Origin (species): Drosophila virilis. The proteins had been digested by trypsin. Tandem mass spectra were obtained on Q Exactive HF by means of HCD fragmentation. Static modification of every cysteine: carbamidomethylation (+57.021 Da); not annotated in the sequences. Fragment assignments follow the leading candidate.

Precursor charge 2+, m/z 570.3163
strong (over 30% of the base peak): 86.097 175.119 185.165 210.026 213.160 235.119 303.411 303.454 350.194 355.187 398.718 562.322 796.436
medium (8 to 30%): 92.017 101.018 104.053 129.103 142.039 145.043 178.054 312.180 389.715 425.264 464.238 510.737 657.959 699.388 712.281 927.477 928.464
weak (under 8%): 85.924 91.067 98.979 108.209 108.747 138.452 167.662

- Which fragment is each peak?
  175.119 → y1
312.180 → y2
425.264 → y3
562.322 → y4
699.388 → y5
350.194 → y5²⁺
796.436 → y6
398.718 → y6²⁺
927.477 → y7
464.238 → y7²⁺
213.160 → b2
185.165 → a2
235.119 → int PH
86.097 → L/I immonium
104.053 → M immonium

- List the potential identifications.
  LVMPHHLHR 99%